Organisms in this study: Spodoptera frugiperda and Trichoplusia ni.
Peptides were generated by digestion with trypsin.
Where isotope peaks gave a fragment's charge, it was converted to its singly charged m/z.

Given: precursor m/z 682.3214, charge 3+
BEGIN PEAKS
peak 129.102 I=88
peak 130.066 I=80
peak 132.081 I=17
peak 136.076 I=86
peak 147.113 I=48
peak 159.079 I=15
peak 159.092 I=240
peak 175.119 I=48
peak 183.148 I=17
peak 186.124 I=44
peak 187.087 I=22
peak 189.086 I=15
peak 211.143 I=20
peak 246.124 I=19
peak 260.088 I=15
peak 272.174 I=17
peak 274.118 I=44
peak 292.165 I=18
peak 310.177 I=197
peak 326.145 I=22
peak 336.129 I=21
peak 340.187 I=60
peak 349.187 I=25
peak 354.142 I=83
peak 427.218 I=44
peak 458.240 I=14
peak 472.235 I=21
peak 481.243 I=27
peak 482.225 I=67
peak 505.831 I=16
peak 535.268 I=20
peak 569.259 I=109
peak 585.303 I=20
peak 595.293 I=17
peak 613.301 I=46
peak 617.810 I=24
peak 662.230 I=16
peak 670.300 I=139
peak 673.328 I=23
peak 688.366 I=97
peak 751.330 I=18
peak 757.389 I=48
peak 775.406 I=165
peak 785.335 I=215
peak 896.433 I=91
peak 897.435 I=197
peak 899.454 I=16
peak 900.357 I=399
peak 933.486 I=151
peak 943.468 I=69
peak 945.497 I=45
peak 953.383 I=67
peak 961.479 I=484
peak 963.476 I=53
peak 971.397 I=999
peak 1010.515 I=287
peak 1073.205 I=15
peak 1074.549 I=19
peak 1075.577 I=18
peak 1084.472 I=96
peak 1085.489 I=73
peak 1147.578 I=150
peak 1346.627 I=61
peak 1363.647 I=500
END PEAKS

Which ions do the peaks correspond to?
147.113 (y1), 310.177 (y2), 482.225 (y4), 569.259 (y5), 670.300 (y6), 785.335 (y7), 900.357 (y8), 971.397 (y9), 1084.472 (y10), 349.187 (b3), 688.366 (b6), 775.406 (b7), 961.479 (b8), 481.243 (b8 2+), 1074.549 (b9), 129.102 (y1-H2O), 292.165 (y2-H2O), 953.383 (y9-H2O), 757.389 (b7-H2O), 943.468 (b8-H2O), 472.235 (b8-H2O 2+), 933.486 (a8), 183.148 (internal-PL-CO), 186.124 (internal-GK), 189.086 (internal-TS), 211.143 (internal-PL), 246.124 (internal-SW-CO), 260.088 (internal-SGD), 274.118 (internal-SW), 340.187 (internal-PLE), 427.218 (internal-PLES), 458.240 (internal-SWIA), 613.301 (internal-PLESW), 136.076 (imm(Y)), 159.092 (imm(W))

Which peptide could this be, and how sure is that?
YGKPLESWIADDTSGDYK
Match probability: 99%

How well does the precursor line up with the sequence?
A theoretical m/z of 682.3215 puts the error at -0.1 ppm.

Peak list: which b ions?
b3, b6, b7, b8 and b9.

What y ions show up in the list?
y1, y2, y4, y5, y6, y7, y8, y9 and y10.